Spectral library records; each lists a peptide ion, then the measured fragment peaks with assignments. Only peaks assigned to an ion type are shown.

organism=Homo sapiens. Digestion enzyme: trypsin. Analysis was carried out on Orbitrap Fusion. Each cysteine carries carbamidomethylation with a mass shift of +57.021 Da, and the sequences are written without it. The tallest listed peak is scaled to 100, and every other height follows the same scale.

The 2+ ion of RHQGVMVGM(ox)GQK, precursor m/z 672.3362
129.102	8	y1-H2O+
130.086	2	y1-NH3+
147.112	6	y1+
257.161	3	y2-H2O+
258.144	3	y2-NH3+
332.192	6	y3+
422.224	3	b3+
433.227	5	b8++
472.250	7	y5-CH4SO+
536.250	4	y5+
550.320	6	a5+
571.320	4	y6-CH4SO+
578.315	8	b5+
640.338	100	prec-CH4SO++
663.826	6	prec-NH3++
681.358	3	a6+
702.362	3	y7-CH4SO+
709.352	8	b6+
766.359	3	y7+
780.429	9	a7+
808.423	13	b7+
865.442	4	b8+
948.480	4	b9-CH4SO+
1005.504	5	b10-CH4SO+
1133.561	5	b11-CH4SO+
Match probability: 0.99